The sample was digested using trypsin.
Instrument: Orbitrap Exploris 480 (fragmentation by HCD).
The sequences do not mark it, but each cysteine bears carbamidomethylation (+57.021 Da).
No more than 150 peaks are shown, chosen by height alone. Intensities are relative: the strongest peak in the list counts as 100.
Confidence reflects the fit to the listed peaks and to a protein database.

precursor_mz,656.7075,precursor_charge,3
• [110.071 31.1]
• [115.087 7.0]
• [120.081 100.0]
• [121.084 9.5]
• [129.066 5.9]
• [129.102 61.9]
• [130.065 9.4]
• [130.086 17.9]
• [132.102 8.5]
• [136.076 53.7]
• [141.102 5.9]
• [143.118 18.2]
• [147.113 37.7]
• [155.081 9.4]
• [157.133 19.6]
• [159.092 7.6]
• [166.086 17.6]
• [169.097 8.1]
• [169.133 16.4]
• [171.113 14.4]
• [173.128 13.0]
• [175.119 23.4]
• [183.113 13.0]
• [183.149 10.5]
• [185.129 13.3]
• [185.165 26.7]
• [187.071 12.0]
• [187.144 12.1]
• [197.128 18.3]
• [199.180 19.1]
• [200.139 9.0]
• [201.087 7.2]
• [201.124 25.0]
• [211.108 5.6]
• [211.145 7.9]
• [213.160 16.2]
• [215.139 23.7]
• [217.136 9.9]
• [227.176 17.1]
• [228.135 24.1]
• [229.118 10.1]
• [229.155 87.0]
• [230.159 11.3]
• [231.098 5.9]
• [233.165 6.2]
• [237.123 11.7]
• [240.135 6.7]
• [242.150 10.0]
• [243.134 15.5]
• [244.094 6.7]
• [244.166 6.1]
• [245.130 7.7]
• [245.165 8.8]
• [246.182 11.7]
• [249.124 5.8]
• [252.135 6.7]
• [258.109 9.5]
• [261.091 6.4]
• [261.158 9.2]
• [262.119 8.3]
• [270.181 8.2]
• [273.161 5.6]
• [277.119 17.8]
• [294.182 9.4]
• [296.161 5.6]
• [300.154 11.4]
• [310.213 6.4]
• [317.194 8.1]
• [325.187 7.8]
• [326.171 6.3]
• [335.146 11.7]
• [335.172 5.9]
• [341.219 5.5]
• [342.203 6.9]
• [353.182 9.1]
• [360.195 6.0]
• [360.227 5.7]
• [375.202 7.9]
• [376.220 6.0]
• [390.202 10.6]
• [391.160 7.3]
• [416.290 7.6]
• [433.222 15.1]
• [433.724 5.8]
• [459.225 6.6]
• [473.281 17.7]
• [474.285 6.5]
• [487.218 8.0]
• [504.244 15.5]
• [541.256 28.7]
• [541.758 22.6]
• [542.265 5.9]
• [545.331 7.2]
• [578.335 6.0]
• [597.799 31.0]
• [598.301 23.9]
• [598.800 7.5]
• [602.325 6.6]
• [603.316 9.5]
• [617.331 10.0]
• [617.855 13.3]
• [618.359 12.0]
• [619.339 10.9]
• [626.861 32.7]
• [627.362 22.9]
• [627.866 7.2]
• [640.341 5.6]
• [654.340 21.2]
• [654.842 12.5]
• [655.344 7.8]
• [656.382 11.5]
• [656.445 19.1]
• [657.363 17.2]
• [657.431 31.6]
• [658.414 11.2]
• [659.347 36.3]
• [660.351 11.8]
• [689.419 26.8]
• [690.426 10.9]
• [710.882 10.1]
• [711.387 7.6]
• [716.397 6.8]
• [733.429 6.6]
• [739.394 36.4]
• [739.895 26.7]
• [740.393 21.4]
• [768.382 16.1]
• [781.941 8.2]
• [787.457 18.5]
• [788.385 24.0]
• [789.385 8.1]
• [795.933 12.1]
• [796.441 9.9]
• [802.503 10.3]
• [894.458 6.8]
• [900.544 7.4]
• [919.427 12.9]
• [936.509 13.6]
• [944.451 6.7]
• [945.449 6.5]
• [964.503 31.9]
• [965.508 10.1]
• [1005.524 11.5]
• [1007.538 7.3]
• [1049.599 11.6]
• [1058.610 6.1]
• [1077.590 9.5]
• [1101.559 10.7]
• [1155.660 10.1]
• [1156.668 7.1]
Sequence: LNFEIVPPGTIEIEGIVK, probability 99%
PTMs: none; Theoretical neutral mass: 1967.0979 Da; Error: +1.4 ppm; Matched intensity: 31%; Backbone bonds with an ion: 14 of 17
Fragment assignments: imm. F at 120.081, y(2)-NH3 at 229.155, y(1)-H2O at 129.102, y(1) at 147.113, y(12)++ at 626.861, b(2) at 228.135, y(12)++ iso1 at 627.362, y(7) at 787.457, y(1)-NH3 at 130.086, b(4) at 504.244, y(12)-H2O++ at 617.855, y(12)-H2O++ iso1 at 618.359, y(2) at 246.182, internal-IEG at 300.154, y(2)-NH3 iso1 at 230.159, y(6) at 658.414, internal-FEI at 390.202, y(11) at 1155.660, b(5) at 617.331, imm. F iso1 at 121.084, internal-VPP at 294.182, internal-PPGT at 353.182, a(2) at 200.139, internal-GIV at 270.181, b(4)-NH3 at 487.218, b(3) at 375.202, y(4) at 416.290, y(8) at 900.544, internal-NFE at 391.160, y(5) at 545.331, y(12)++ iso2 at 627.866, y(11) iso1 at 1156.668, internal-EIV at 342.203, b(6) at 716.397, internal-PPG at 252.135, internal-IVP at 310.213, y(10) at 1058.610, y(11)++ at 578.335, b(2)-NH3 at 211.108